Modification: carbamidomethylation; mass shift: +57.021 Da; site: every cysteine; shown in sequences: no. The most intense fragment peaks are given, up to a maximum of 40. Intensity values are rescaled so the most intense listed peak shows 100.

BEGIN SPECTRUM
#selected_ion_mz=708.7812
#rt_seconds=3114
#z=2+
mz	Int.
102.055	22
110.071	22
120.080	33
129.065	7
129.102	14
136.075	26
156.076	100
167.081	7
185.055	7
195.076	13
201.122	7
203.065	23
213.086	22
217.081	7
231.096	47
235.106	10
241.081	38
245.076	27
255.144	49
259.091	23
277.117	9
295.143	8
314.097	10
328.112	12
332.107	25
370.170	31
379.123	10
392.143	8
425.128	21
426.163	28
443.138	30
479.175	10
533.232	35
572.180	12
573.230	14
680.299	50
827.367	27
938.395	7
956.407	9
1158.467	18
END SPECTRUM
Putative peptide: EESDEFFYDVH (prob. 99%)
PTMs: none; Monoisotopic mass: 1415.5517 Da; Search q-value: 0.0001; Protein: Gelsolin-like protein 1 (LOC116300248, A0A6P8IA26); Location: 85-95; Measured neutral mass: 1415.548 Da; Order not fixed by the main ion series: S3-D4
Fragment ions: 102.06: a1, 110.07: imm H, 120.08: imm F, 136.08: imm Y, 156.08: y1, 185.06: int. SD-H2O, 203.07: int. SD, 217.08: int. ES, 231.10: a2, 241.08: b2-H2O, 245.08: int. DE, 255.14: y2, 259.09: b2, 277.12: int. EF, 295.14: int. FF, 314.10: int. ESD-H2O, 328.11: b3-H2O, 332.11: int. ESD, 370.17: y3, 392.14: int. DEF, 426.16: int. FYD, 443.14: b4-H2O, 479.18: int. SDEF, 533.23: y4, 572.18: b5-H2O, 573.23: int. FFYD, 680.30: y5, 827.37: y6, 938.40: y7-H2O, 956.41: y7, 1158.47: y9

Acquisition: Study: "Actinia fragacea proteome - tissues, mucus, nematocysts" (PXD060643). Sample source (organism): Actinia fragacea. Recorded for this sample: extract: SDT buffer protein extract, trypsin digest. The protease used was trypsin. Instrument: Q Exactive HF (fragmentation by HCD).